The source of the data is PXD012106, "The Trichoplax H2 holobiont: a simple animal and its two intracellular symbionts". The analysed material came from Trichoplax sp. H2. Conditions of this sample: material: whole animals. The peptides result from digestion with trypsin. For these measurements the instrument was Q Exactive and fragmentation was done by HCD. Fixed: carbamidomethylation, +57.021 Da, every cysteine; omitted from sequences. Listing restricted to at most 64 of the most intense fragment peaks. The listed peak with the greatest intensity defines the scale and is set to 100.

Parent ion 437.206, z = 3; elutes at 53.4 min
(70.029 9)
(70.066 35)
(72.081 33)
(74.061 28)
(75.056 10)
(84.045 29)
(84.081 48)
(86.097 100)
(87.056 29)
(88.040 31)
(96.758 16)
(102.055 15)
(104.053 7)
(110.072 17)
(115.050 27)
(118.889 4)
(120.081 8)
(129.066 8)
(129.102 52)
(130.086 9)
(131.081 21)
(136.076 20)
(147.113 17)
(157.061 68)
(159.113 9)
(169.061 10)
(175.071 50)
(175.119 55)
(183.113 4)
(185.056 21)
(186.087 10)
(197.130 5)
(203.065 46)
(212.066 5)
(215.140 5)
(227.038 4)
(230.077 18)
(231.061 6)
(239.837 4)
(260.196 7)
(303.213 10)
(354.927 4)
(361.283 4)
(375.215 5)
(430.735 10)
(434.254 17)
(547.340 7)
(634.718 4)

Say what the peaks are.
y1 = 175.119 | y2 = 303.213 | y3 = 434.254 | y4 = 547.340 | y6++ = 375.215 | b2 = 203.065 | y7-H2O++ = 430.735 | b2-H2O = 185.056 | a2 = 175.071 | imm(T) = 74.061 | imm(E-H2O) = 84.045 | imm(K-NH3) = 84.081 | imm(L/I) = 86.097 | imm(N) = 87.056 | imm(D) = 88.040 | imm(E) = 102.055 | imm(M) = 104.053

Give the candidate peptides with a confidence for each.
SDDNETTLMKR, almost certain

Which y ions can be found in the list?
y1, y2, y3, y4 and y6.